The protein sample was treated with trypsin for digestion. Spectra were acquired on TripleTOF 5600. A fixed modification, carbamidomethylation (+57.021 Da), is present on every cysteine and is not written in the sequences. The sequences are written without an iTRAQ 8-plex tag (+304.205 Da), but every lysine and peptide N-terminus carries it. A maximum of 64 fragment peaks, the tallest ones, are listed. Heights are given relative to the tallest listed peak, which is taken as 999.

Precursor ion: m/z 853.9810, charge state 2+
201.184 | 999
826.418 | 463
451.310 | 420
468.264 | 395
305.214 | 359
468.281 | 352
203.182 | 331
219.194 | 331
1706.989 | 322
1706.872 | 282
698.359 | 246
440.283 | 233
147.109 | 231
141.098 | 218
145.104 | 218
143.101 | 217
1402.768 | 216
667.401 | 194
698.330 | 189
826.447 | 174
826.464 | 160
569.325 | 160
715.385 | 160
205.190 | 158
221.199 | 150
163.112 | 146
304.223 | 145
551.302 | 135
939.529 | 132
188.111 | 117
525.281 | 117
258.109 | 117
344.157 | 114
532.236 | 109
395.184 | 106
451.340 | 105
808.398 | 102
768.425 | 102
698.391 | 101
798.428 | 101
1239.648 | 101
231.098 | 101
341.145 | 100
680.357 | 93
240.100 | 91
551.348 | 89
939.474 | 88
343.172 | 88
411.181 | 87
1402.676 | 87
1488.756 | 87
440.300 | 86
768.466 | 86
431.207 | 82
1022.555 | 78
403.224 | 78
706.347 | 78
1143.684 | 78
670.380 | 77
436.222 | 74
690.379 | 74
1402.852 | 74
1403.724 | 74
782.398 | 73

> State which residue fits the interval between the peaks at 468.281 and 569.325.
A difference of 101.044 is observed; it matches threonine (T), residue mass 101.048.

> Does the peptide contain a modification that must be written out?
No reportable modification.

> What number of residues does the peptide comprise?
9 residues long.

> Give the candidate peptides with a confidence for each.
1. YTEQITSEK [confident, 99%]

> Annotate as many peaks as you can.
431.207 -> ITSE internal, 440.283 -> a1, 451.310 -> y1, 468.281 -> b1, 551.302 -> b2-H2O, 569.325 -> b2, 667.401 -> y3, 670.380 -> a3, 680.357 -> b3-H2O, 698.359 -> b3, 768.425 -> y4, 798.428 -> a4, 808.398 -> b4-H2O, 826.418 -> b4, 1022.555 -> b6-H2O, 1239.648 -> y8

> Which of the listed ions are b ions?
b1, b2, b3 and b4.

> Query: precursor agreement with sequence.
+7.4 ppm, based on a calculated m/z of 853.9747.